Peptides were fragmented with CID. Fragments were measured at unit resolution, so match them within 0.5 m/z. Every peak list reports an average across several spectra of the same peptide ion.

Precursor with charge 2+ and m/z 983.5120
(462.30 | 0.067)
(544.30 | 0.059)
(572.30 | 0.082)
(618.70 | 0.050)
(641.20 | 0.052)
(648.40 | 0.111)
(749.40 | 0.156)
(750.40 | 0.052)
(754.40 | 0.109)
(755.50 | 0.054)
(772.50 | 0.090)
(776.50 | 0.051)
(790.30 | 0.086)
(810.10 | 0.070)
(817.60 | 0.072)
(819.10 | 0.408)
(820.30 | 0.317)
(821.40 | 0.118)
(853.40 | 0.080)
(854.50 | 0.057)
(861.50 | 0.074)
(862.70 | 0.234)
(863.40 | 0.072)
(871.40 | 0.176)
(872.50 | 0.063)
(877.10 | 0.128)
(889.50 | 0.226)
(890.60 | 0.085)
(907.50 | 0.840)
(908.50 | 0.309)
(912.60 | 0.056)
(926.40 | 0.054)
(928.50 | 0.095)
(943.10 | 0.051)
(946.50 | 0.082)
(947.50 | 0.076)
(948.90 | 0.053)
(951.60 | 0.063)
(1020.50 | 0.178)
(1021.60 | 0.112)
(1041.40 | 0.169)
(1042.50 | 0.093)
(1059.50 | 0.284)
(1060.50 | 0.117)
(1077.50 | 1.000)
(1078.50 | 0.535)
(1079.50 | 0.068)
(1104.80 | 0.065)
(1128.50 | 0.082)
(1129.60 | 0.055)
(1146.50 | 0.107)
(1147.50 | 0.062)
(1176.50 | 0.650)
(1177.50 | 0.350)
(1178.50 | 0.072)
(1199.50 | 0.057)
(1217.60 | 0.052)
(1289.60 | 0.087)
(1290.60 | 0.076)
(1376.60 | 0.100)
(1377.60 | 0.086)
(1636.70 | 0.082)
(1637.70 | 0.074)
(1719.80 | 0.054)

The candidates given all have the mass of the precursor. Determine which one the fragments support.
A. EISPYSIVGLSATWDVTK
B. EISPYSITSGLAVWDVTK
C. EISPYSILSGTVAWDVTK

Answer: A

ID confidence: very high, 99%
Assignments: 462.30 (y4), 648.40 (y5), 749.40 (y6), 907.50 (y8), 1020.50 (y9), 1077.50 (y10), 1176.50 (y11), 1289.60 (y12), 1376.60 (y13), 1636.70 (y15), 819.10 (y15^2+), 862.70 (y16^2+), 790.30 (b7), 889.50 (b8), 946.50 (b9), 1059.50 (b10), 1146.50 (b11), 1217.60 (b12), 853.40 (y16-H2O^2+), 572.30 (b5-H2O), 772.50 (b7-H2O), 871.40 (b8-H2O), 928.50 (b9-H2O), 1041.40 (b10-H2O), 1128.50 (b11-H2O), 1199.50 (b12-H2O), 861.50 (a8), 750.40 (y6 iso1), 872.50 (b8-H2O iso1), 890.60 (b8 iso1), 908.50 (y8 iso1), 1021.60 (y9 iso1), 1042.50 (b10-H2O iso1), 1060.50 (b10 iso1), 1078.50 (y10 iso1), 1129.60 (b11-H2O iso1), 1147.50 (b11 iso1), 1177.50 (y11 iso1), 1377.60 (y13 iso1), 1637.70 (y15 iso1)